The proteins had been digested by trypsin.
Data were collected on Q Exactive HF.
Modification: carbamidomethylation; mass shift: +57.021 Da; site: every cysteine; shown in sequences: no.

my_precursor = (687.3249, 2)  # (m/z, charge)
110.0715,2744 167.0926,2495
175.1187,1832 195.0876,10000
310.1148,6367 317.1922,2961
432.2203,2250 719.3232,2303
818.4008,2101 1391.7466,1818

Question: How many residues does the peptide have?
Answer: Number of residues: 13.

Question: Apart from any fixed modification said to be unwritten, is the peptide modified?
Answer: No, there is none to report.

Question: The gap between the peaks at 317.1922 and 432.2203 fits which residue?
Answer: Here the gap is 115.0281, a match for aspartate (D) with its residue mass of 115.0269.

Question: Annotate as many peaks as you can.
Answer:
110.0715  immonium H
167.0926  a2
175.1187  y1
195.0876  b2
310.1148  b3
317.1922  y3
432.2203  y4
818.4008  y8

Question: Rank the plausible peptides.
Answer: GHDFVVTADDAAR
Posterior probability: 99%
Lower-ranked matches: none

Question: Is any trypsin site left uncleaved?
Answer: Missed cleavages: none.

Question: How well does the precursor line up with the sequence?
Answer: Computed m/z 687.3258, giving -1.4 ppm error.

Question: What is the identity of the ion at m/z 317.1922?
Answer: m/z 317.1922 is assigned as y3, that is, the last 3 residues (AAR), charge 1+.